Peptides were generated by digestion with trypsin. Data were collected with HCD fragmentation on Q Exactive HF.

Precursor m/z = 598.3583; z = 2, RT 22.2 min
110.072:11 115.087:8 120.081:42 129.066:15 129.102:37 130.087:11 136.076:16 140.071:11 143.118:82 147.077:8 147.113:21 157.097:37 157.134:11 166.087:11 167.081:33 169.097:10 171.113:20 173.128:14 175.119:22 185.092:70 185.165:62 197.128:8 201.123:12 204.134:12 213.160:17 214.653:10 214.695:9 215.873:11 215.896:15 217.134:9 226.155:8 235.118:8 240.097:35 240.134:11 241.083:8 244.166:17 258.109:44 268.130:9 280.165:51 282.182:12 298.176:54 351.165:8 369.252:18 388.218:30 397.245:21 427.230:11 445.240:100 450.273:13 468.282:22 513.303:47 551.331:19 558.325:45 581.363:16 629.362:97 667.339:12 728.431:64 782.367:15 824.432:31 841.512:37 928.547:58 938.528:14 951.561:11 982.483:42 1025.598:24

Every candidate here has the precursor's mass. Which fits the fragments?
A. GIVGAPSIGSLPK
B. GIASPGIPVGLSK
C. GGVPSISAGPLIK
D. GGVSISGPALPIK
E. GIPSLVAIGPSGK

E: GIPSLVAIGPSGK. In terms of matched b and y ions, the counts are 5 for A, 4 for B, 1 for C, 1 for D and 13 for E.

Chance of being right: 0.99
Peak assignments:
ion	m/z
y5	445.240
y7	629.362
a2	143.118
internal PS	185.092
y8	728.431
internal LV-CO	185.165
y10	928.547
internal IPS	298.176
internal IPS-H2O	280.165
y11++	513.303
y6	558.325
y1-H2O	129.102
internal PS-CO	157.097
y9	841.512
internal PS-H2O	167.081
y4	388.218
y11	1025.598
b5	468.282
y1	147.113
internal PSLV	397.245
b2	171.113
internal LV	213.160
internal PSLVAI	581.363
internal SL-CO	173.128
b5-H2O	450.273
y2	204.134
internal SL	201.123
y1-NH3	130.087
y5-H2O	427.230